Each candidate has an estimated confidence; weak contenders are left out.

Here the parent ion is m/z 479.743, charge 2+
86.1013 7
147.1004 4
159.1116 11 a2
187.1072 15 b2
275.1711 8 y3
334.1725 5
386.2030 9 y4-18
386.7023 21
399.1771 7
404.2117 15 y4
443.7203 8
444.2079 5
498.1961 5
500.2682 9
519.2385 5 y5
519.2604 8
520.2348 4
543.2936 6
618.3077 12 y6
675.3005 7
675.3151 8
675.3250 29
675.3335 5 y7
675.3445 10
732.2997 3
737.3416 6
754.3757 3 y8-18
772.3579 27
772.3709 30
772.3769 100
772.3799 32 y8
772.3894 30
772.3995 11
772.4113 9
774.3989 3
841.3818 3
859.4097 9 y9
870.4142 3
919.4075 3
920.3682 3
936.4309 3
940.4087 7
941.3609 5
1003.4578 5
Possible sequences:
* VSPGVDEGAK | very high
PTMs: none
Theoretical neutral mass: 957.4767 Da
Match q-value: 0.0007
Source protein: Aconitate hydratase B (acnB, P56418)
Location: 55-64
Taxon: Helicobacter pylori
Precursor neutral mass: 957.471 Da

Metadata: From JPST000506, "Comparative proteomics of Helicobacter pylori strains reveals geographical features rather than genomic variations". Experimental condition: organism: Helicobacter pylori. Proteolysis was carried out with trypsin.